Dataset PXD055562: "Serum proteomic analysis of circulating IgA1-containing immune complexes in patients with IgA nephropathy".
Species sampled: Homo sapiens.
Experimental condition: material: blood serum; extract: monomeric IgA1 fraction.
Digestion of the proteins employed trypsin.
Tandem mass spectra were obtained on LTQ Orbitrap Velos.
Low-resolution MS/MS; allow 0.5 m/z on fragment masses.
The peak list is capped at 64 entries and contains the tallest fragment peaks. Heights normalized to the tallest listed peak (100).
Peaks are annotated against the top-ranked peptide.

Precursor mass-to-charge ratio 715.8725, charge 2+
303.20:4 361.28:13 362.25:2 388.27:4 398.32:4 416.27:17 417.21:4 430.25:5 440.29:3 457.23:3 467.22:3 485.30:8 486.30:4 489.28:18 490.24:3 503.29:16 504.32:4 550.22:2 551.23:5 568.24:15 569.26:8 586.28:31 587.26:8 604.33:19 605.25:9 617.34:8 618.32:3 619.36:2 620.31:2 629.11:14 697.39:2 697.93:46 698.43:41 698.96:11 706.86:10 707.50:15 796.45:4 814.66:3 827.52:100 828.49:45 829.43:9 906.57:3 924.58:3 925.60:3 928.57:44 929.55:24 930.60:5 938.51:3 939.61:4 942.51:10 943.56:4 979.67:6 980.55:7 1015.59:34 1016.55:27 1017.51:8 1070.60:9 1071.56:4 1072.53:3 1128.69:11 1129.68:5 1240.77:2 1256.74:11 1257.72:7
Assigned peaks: 361.28 [y2 +WR]; 489.28 [y3 +Q]; 617.34 [y4 +Q]; 827.52 [y6 +PL]; 928.57 [y7 +T]; 1015.59 [y8 +S]; 1128.69 [y9 +L]; 1256.74 [y10 +Q]; 629.11 [y10^2]; 303.20 [b3 +SSQ]; 416.27 [b4 +L]; 503.29 [b5 +S]; 604.33 [b6 +T]; 942.51 [b9 +PLQ]; 1070.60 [b10 +Q]; 398.32 [b4-H2O]; 485.30 [b5-H2O]; 586.28 [b6-H2O]; 796.45 [b8-H2O]; 924.58 [b9-H2O]; 388.27 [a4]; 706.86 [parent-H2O^2]; 362.25 [y2 isotope]; 417.21 [b4 isotope]; 490.24 [y3 isotope]; 504.32 [b5 isotope]; 587.26 [b6-H2O isotope]; 605.25 [b6 isotope]; 618.32 [y4 isotope]; 828.49 [y6 isotope]; 929.55 [y7 isotope]; 943.56 [b9 isotope]; 1016.55 [y8 isotope]; 1071.56 [b10 isotope]; 1129.68 [y9 isotope]; 1257.72 [y10 isotope]
Suggested sequence: SSQLSTPLQQWR, 99%
Modifications: none
Formula: C62H99N19O20
Calculated mass: 1429.7314 Da
Precursor mass error: -0.6 ppm
Share of listed intensity explained: 71%
Bonds covered: 8 of 11
Specificity: one end was not made by the enzyme
Order not shown by the fragments: P7-L8, W11-R12